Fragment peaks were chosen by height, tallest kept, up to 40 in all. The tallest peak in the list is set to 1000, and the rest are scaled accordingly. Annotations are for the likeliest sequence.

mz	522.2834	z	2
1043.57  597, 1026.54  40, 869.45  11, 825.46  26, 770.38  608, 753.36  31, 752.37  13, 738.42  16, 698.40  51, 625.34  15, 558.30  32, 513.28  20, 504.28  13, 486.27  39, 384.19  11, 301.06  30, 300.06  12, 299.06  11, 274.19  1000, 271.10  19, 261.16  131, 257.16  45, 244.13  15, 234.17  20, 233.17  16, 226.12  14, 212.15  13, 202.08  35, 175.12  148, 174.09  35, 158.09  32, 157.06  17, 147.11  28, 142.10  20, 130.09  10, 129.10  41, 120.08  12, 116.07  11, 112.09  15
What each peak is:
112.09  R-NH3 immonium
158.09  y1-NH3+
174.09  a2+
175.12  y1+
202.08  b2+
257.16  y2-NH3+
271.10  b3-H2O+
274.19  y2+
384.19  b4-H2O+
486.27  y4+
513.28  precursor-H2O++
558.30  b5+
625.34  y5-NH3+
752.37  b7-H2O+
753.36  b7-NH3+
770.38  b7+
825.46  y7-NH3+
869.45  b8+
1043.57  precursor+
Assignment: NSSIRPDVR 99%
Modified residues: none
Formula: C42H74N16O15
Theoretical neutral mass: 1042.5520 Da
Mass error: +0.3 ppm
Share of listed intensity explained: 84%
From protein: Putative adenine deaminase YerA (yerA, O34909)
Protein positions: 253-261
Organism: Bacillus subtilis
Measured neutral mass: 1042.552 Da

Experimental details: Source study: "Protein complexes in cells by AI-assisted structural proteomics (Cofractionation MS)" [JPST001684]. Source organism: Bacillus subtilis subsp. subtilis str. 168. Conditions of this sample: strain: 168. Enzyme: trypsin. Data were collected on Q Exactive.